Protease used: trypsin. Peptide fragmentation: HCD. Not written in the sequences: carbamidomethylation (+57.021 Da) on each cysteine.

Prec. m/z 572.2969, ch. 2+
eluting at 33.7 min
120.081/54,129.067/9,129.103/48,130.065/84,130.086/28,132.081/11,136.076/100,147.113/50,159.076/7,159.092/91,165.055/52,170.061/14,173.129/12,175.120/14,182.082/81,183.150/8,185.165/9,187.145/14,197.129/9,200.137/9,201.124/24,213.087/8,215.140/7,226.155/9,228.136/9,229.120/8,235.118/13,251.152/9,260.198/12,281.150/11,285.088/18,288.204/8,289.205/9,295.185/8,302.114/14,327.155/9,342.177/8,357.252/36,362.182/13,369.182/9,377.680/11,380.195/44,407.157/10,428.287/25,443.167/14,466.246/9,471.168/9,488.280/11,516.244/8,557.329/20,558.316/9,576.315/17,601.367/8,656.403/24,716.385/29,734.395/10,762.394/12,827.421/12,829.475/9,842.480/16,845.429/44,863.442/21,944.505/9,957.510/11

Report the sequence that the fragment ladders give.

A precursor at m/z 572.2969 with charge 2+ means a neutral mass of 1142.579 Da.

Beginning at water plus a proton (19.018), read the y ions from the C-terminus:
y1 147.113: +128.095 = K
y2 260.198: +113.085 = L/I
y3 357.252: +97.054 = P
y4 428.287: +71.035 = A
y5 557.329: +129.042 = E
y6 656.403: +99.074 = V
y7 842.480: +186.077 = W
y8 957.510: +115.030 = D
Remaining mass between the last y ion and MH+: 186.08 = W

The peptide in the match is WDWVEAPIK, at 1142.576 Da by calculation. The masses do not tell L from I, so that choice is not read from the ladders.

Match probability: 99%
Explained peaks:
- W immonium, 159.092
- y1, 147.113
- y1-H2O, 129.103
- y3, 357.252
- y1-NH3, 130.086
- y4, 428.287
- y6, 656.403
- y5, 557.329
- y7, 842.480
- b2, 302.114
- y2, 260.198
- y8, 957.510